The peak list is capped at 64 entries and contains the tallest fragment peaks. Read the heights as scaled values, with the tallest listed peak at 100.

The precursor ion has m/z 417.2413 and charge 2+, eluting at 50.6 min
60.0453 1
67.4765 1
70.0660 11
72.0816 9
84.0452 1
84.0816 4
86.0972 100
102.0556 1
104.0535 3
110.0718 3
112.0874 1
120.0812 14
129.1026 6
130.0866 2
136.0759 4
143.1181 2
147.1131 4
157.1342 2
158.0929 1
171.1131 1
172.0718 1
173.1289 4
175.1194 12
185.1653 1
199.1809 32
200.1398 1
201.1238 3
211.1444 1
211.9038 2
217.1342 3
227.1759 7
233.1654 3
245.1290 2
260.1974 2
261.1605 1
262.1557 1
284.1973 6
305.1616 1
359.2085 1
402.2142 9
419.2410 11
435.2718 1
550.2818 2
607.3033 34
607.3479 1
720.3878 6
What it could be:
  LLGMPFR | high
Chemical formula: C39H64N10O8S
Intensity explained: 80%
Cleavages seen: 5 of 6
Precursor neutral mass: 832.468 Da
Peak assignments:
70.0660	immonium P
86.0972	immonium L/I
104.0535	immonium M
112.0874	immonium R-NH3
120.0812	immonium F
143.1181	int(LG-CO)
158.0929	y1-NH3+
171.1131	int(LG)
175.1194	y1+
199.1809	a2+
217.1342	int(PF-CO)
227.1759	b2+
245.1290	int(PF)
284.1973	b3+
305.1616	y2-NH3+
402.2142	y3-NH3+
419.2410	y3+
550.2818	y4+
607.3033	y5+
720.3878	y6+

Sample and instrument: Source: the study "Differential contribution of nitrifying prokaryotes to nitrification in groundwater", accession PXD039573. Experimental condition: material: groundwater filter biomass (0.2 µm); setting: karstic carbonate rock aquifer groundwater; extract: phenol-chloroform protein extract, in-gel tryptic digest. The peptides result from digestion with trypsin. Fragment spectra were generated by HCD and measured on Q Exactive HF.